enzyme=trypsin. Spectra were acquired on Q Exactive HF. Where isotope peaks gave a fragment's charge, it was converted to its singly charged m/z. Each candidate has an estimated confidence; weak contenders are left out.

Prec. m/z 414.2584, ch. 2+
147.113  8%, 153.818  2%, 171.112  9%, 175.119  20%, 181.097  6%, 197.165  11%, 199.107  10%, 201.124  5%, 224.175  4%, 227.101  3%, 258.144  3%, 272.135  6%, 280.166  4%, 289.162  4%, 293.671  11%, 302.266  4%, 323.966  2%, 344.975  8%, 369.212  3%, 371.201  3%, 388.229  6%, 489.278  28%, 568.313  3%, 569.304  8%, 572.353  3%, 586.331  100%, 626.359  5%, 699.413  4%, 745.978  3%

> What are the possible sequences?
KIPTVNR (confidence 99%)

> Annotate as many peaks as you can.
171.112 PT-CO internal; 175.119 y1+; 181.097 PT-H2O internal; 199.107 PT internal; 201.124 TV internal; 224.175 b2-H2O+; 272.135 y2-NH3+; 289.162 y2+; 293.671 y5++; 371.201 y3-NH3+; 388.229 y3+; 489.278 y4+; 569.304 y5-NH3+; 586.331 y5+; 699.413 y6+